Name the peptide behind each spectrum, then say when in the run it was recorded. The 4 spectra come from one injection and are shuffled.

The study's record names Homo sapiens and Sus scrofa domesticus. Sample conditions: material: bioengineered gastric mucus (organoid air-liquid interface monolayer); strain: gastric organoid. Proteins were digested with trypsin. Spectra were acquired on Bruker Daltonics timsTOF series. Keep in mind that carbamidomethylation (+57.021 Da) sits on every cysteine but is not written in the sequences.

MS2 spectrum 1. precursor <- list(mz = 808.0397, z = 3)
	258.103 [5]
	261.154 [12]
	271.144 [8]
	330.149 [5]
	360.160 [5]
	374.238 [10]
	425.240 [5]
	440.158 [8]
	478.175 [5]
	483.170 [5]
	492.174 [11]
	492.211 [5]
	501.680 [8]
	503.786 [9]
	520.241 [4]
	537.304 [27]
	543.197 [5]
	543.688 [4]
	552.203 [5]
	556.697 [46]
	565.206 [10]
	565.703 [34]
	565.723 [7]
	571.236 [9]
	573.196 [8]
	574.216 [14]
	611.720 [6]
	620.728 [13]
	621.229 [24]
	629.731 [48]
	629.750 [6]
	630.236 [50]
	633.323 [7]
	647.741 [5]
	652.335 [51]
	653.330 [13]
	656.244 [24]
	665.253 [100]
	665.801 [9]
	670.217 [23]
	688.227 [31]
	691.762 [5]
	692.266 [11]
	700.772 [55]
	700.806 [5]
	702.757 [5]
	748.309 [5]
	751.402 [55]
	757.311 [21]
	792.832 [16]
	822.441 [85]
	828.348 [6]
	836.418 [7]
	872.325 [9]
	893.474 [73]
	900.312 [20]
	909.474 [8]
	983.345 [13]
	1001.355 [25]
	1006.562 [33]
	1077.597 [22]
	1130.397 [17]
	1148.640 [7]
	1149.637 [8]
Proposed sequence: EPACDDVETEQAALAAVDYINK
Match probability: 0.99
Assigned peaks:
	258.103 [5] (unknown)
	261.154 [12] (y2)
	271.144 [8] (unknown)
	330.149 [5] (unknown)
	360.160 [5] (unknown)
	374.238 [10] (y3)
	425.240 [5] (unknown)
	440.158 [8] (b4-H2O)
	478.175 [5] (unknown)
	483.170 [5] (unknown)
	492.174 [11] (unknown)
	492.211 [5] (unknown)
	501.680 [8] (unknown)
	503.786 [9] (y9^2)
	520.241 [4] (unknown)
	537.304 [27] (y4)
	543.197 [5] (unknown)
	543.688 [4] (unknown)
	552.203 [5] (unknown)
	556.697 [46] (unknown)
	565.206 [10] (unknown)
	565.703 [34] (unknown)
	565.723 [7] (unknown)
	571.236 [9] (unknown)
	573.196 [8] (b5)
	574.216 [14] (unknown)
	611.720 [6] (unknown)
	620.728 [13] (unknown)
	621.229 [24] (unknown)
	629.731 [48] (unknown)
	629.750 [6] (unknown)
	630.236 [50] (unknown)
	633.323 [7] (unknown)
	647.741 [5] (unknown)
	652.335 [51] (y5)
	653.330 [13] (unknown)
	656.244 [24] (unknown)
	665.253 [100] (unknown)
	665.801 [9] (unknown)
	670.217 [23] (b6-H2O)
	688.227 [31] (b6)
	691.762 [5] (unknown)
	692.266 [11] (unknown)
	700.772 [55] (unknown)
	700.806 [5] (unknown)
	702.757 [5] (unknown)
	748.309 [5] (unknown)
	751.402 [55] (y6)
	757.311 [21] (unknown)
	792.832 [16] (unknown)
	822.441 [85] (y7)
	828.348 [6] (unknown)
	836.418 [7] (unknown)
	872.325 [9] (unknown)
	893.474 [73] (y8)
	900.312 [20] (unknown)
	909.474 [8] (unknown)
	983.345 [13] (unknown)
	1001.355 [25] (unknown)
	1006.562 [33] (y9)
	1077.597 [22] (y10)
	1130.397 [17] (unknown)
	1148.640 [7] (y11)
	1149.637 [8] (y11 13C)
tR = 46.8 min

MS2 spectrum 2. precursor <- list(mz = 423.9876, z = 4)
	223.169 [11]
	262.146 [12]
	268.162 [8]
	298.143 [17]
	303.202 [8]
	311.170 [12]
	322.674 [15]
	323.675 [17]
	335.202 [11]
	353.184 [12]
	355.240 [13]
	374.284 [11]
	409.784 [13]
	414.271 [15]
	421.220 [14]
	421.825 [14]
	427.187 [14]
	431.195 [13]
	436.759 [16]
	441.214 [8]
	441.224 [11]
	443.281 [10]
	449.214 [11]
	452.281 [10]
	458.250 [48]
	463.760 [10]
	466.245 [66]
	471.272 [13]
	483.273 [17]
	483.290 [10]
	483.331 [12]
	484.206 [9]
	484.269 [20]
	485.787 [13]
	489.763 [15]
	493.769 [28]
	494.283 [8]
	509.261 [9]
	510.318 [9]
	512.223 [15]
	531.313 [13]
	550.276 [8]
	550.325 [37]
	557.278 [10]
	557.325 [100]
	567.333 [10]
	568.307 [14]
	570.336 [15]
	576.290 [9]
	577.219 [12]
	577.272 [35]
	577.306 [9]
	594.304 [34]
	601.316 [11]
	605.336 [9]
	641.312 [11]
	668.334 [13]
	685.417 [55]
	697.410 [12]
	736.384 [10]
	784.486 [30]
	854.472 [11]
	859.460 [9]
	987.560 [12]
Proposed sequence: HTLNQIDSVKVWPR
Match probability: 0.99
Assigned peaks:
	223.169 [11] (unknown)
	262.146 [12] (unknown)
	268.162 [8] (unknown)
	298.143 [17] (unknown)
	303.202 [8] (unknown)
	311.170 [12] (unknown)
	322.674 [15] (unknown)
	323.675 [17] (unknown)
	335.202 [11] (unknown)
	353.184 [12] (unknown)
	355.240 [13] (unknown)
	374.284 [11] (unknown)
	409.784 [13] (unknown)
	414.271 [15] (int(SVKV))
	421.220 [14] (unknown)
	421.825 [14] (unknown)
	427.187 [14] (unknown)
	431.195 [13] (unknown)
	436.759 [16] (unknown)
	441.214 [8] (unknown)
	441.224 [11] (y3-NH3)
	443.281 [10] (unknown)
	449.214 [11] (b4-NH3)
	452.281 [10] (unknown)
	458.250 [48] (y3)
	463.760 [10] (unknown)
	466.245 [66] (b4)
	471.272 [13] (unknown)
	483.273 [17] (unknown)
	483.290 [10] (unknown)
	483.331 [12] (unknown)
	484.206 [9] (unknown)
	484.269 [20] (unknown)
	485.787 [13] (unknown)
	489.763 [15] (unknown)
	493.769 [28] (y8^2)
	494.283 [8] (unknown)
	509.261 [9] (unknown)
	510.318 [9] (unknown)
	512.223 [15] (unknown)
	531.313 [13] (unknown)
	550.276 [8] (unknown)
	550.325 [37] (y9^2)
	557.278 [10] (unknown)
	557.325 [100] (y4)
	567.333 [10] (unknown)
	568.307 [14] (unknown)
	570.336 [15] (unknown)
	576.290 [9] (b5-H2O)
	577.219 [12] (unknown)
	577.272 [35] (b5-NH3)
	577.306 [9] (unknown)
	594.304 [34] (b5)
	601.316 [11] (unknown)
	605.336 [9] (y10-H2O^2)
	641.312 [11] (unknown)
	668.334 [13] (unknown)
	685.417 [55] (y5)
	697.410 [12] (unknown)
	736.384 [10] (unknown)
	784.486 [30] (y6)
	854.472 [11] (unknown)
	859.460 [9] (unknown)
	987.560 [12] (unknown)
tR = 32.6 min

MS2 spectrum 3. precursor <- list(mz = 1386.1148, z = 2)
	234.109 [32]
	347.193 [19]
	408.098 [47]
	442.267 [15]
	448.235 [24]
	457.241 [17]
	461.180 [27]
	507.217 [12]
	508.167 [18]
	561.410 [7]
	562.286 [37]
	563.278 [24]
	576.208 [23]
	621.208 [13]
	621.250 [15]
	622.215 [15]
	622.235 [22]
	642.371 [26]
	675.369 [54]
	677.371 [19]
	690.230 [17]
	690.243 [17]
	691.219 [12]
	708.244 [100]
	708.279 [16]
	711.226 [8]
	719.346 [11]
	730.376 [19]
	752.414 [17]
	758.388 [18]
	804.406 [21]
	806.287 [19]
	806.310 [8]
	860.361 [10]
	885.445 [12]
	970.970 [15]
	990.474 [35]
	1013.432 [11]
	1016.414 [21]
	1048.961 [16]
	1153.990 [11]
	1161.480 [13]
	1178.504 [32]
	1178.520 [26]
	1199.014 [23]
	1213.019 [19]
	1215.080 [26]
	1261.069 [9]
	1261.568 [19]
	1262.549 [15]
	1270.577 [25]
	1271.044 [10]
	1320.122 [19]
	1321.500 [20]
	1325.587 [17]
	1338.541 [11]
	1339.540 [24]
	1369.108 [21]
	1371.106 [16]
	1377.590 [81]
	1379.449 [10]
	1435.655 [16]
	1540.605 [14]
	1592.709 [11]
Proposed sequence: CCSVNSPPLYCNSEIDAEINTLQS
Match probability: 0.99
Assigned peaks:
	234.109 [32] (y2)
	347.193 [19] (y3)
	408.098 [47] (b3)
	442.267 [15] (int(INTL))
	448.235 [24] (y4)
	457.241 [17] (int(NTLQ))
	461.180 [27] (int(CSVN))
	507.217 [12] (unknown)
	508.167 [18] (unknown)
	561.410 [7] (unknown)
	562.286 [37] (y5)
	563.278 [24] (unknown)
	576.208 [23] (unknown)
	621.208 [13] (b5)
	621.250 [15] (unknown)
	622.215 [15] (unknown)
	622.235 [22] (unknown)
	642.371 [26] (unknown)
	675.369 [54] (y6)
	677.371 [19] (unknown)
	690.230 [17] (b6-H2O)
	690.243 [17] (unknown)
	691.219 [12] (b6-NH3)
	708.244 [100] (b6)
	708.279 [16] (unknown)
	711.226 [8] (unknown)
	719.346 [11] (unknown)
	730.376 [19] (unknown)
	752.414 [17] (unknown)
	758.388 [18] (unknown)
	804.406 [21] (y7)
	806.287 [19] (unknown)
	806.310 [8] (unknown)
	860.361 [10] (unknown)
	885.445 [12] (unknown)
	970.970 [15] (unknown)
	990.474 [35] (y9)
	1013.432 [11] (unknown)
	1016.414 [21] (unknown)
	1048.961 [16] (unknown)
	1153.990 [11] (unknown)
	1161.480 [13] (b10-NH3)
	1178.504 [32] (b10)
	1178.520 [26] (unknown)
	1199.014 [23] (unknown)
	1213.019 [19] (unknown)
	1215.080 [26] (unknown)
	1261.069 [9] (unknown)
	1261.568 [19] (unknown)
	1262.549 [15] (unknown)
	1270.577 [25] (unknown)
	1271.044 [10] (unknown)
	1320.122 [19] (unknown)
	1321.500 [20] (b11-NH3)
	1325.587 [17] (unknown)
	1338.541 [11] (b11)
	1339.540 [24] (unknown)
	1369.108 [21] (unknown)
	1371.106 [16] (unknown)
	1377.590 [81] (p-NH3^2)
	1379.449 [10] (unknown)
	1435.655 [16] (unknown)
	1540.605 [14] (unknown)
	1592.709 [11] (unknown)
tR = 50.5 min

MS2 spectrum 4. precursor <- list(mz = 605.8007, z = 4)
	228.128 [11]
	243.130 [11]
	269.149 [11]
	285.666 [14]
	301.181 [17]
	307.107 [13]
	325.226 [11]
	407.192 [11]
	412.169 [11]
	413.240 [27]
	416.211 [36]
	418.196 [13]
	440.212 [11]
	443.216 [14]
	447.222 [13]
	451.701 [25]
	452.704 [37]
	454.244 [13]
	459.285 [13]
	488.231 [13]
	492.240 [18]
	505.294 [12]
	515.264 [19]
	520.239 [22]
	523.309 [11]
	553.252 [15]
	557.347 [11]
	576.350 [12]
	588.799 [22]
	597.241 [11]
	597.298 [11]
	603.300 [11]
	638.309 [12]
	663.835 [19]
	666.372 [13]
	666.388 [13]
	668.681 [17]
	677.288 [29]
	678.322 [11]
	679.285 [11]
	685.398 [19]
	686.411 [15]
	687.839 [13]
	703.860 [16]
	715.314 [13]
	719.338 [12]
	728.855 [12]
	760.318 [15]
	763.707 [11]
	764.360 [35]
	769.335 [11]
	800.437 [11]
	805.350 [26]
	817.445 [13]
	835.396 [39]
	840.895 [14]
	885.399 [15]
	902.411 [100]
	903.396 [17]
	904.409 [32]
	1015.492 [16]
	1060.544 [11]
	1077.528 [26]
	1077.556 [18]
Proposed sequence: KDEFPFALEVQTLPQTCDGPK
Match probability: 0.99
Assigned peaks:
	228.128 [11] (unknown)
	243.130 [11] (unknown)
	269.149 [11] (unknown)
	285.666 [14] (unknown)
	301.181 [17] (y3)
	307.107 [13] (unknown)
	325.226 [11] (unknown)
	407.192 [11] (unknown)
	412.169 [11] (unknown)
	413.240 [27] (int(ALEV))
	416.211 [36] (y4)
	418.196 [13] (b7^2)
	440.212 [11] (unknown)
	443.216 [14] (unknown)
	447.222 [13] (unknown)
	451.701 [25] (y8^2)
	452.704 [37] (unknown)
	454.244 [13] (unknown)
	459.285 [13] (unknown)
	488.231 [13] (unknown)
	492.240 [18] (a4)
	505.294 [12] (unknown)
	515.264 [19] (unknown)
	520.239 [22] (b4)
	523.309 [11] (unknown)
	553.252 [15] (unknown)
	557.347 [11] (unknown)
	576.350 [12] (unknown)
	588.799 [22] (b10^2)
	597.241 [11] (unknown)
	597.298 [11] (unknown)
	603.300 [11] (unknown)
	638.309 [12] (unknown)
	663.835 [19] (y12-NH3^2)
	666.372 [13] (unknown)
	666.388 [13] (unknown)
	668.681 [17] (unknown)
	677.288 [29] (y6)
	678.322 [11] (unknown)
	679.285 [11] (unknown)
	685.398 [19] (unknown)
	686.411 [15] (unknown)
	687.839 [13] (unknown)
	703.860 [16] (unknown)
	715.314 [13] (unknown)
	719.338 [12] (unknown)
	728.855 [12] (unknown)
	760.318 [15] (unknown)
	763.707 [11] (unknown)
	764.360 [35] (b6)
	769.335 [11] (unknown)
	800.437 [11] (unknown)
	805.350 [26] (y7)
	817.445 [13] (unknown)
	835.396 [39] (b7)
	840.895 [14] (unknown)
	885.399 [15] (unknown)
	902.411 [100] (y8)
	903.396 [17] (unknown)
	904.409 [32] (unknown)
	1015.492 [16] (y9)
	1060.544 [11] (unknown)
	1077.528 [26] (b9)
	1077.556 [18] (unknown)
tR = 52.5 min